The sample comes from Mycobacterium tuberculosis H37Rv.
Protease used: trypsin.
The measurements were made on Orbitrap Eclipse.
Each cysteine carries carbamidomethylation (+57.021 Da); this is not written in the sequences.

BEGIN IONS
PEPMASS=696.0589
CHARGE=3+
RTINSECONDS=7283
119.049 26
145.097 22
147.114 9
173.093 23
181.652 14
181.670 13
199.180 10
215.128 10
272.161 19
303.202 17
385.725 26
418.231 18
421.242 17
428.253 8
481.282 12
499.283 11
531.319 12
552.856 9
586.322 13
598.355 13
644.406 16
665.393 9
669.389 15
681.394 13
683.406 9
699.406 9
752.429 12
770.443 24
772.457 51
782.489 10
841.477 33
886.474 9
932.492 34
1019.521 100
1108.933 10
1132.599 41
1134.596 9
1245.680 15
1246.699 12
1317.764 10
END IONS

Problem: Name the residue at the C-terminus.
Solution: Lysine, K.

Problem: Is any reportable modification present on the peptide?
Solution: The answer is no.

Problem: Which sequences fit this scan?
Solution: TAVATAALAAILSCGALIDGVK
Certainty: 99%

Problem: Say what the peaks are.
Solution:
mz,ion
145.097,a2
147.114,y1
173.093,b2
272.161,b3
303.202,y3
418.231,y4
531.319,y5
586.322,b7
644.406,y6
681.394,b8-H2O
699.406,b8
752.429,b9-H2O
770.443,b9
772.457,y8
841.477,b10
932.492,y9
1019.521,y10
1132.599,y11
1245.680,y12

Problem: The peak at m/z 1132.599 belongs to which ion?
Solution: m/z 1132.599 corresponds to y11, i.e. the last 11 residues (LSCGALIDGVK), charge 1+.

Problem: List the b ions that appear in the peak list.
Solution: b2, b3, b7, b8, b9 and b10.